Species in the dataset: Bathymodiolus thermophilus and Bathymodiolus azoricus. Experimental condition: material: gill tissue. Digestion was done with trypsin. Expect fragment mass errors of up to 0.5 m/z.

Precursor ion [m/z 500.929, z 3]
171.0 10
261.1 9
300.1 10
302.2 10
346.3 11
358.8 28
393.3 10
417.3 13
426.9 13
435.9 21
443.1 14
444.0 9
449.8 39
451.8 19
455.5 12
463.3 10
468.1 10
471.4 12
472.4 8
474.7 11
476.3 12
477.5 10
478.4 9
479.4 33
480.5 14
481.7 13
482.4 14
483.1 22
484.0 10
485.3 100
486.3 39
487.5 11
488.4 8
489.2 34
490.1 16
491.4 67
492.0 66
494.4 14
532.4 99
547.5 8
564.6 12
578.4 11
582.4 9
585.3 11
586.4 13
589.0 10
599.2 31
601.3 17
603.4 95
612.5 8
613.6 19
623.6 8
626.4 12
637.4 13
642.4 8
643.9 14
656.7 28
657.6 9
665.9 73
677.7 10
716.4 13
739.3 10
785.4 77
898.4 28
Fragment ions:
485.3	b9 2+
532.4	y5
603.4	y6
785.4	b7
665.9	y12 2+
449.8	b8 2+
599.2	b5
898.4	b8
358.8	y7 2+
451.8	y9 2+
601.3	y11 2+
417.3	y4
716.4	y7
585.3	y6-H2O
346.3	y3
578.4	b11 2+
300.1	b3
393.3	b7 2+
171.0	b2
Proposed peptide: AVEWLGELADAAQK
Posterior probability: 0.99
Modified residues: none; Bond coverage: 8 of 13; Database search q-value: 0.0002; Order taken from the database: A1-V2, W4-L5, G6-E7, A12-K14